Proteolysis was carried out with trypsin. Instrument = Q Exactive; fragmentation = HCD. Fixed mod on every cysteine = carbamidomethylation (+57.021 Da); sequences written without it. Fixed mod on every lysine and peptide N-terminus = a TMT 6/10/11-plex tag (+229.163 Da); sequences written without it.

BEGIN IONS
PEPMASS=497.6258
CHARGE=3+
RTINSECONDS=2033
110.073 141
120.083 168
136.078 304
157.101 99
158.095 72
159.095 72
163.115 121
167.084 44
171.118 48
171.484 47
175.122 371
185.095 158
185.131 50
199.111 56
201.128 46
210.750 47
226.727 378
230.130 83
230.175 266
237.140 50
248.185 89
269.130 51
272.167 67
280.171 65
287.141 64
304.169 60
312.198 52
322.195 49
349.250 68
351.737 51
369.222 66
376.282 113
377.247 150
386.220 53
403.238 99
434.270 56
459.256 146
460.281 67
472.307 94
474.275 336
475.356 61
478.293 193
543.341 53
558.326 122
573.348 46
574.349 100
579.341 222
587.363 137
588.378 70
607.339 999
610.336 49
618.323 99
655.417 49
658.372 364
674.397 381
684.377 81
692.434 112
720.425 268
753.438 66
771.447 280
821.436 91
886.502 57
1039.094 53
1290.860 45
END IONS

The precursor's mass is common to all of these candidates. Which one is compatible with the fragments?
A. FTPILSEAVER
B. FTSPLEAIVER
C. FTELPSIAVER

C - FTELPSIAVER. b and y ions that find a matching peak: 6 for A, 6 for B and 12 for C.

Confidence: confident
Fragment matches:
m/z 120.083: immonium F
m/z 157.101: int(PS-CO)
m/z 158.095: y1-NH3
m/z 167.084: int(PS-H2O)
m/z 171.118: int(AV)
m/z 175.122: y1
m/z 185.095: int(PS)
m/z 185.131: int(IA)
m/z 201.128: int(SI)
m/z 230.175: whole tag
m/z 272.167: int(SIA)
m/z 287.141: y2-NH3
m/z 304.169: y2
m/z 349.250: a1
m/z 369.222: int(PSIA)
m/z 377.247: b1
m/z 386.220: y7++
m/z 403.238: y3
m/z 460.281: b2-H2O
m/z 474.275: y4
m/z 478.293: b2
m/z 579.341: a3
m/z 587.363: y5
m/z 607.339: b3
m/z 674.397: y6
m/z 692.434: a4
m/z 720.425: b4
m/z 753.438: y7-H2O
m/z 771.447: y7
m/z 886.502: b6-H2O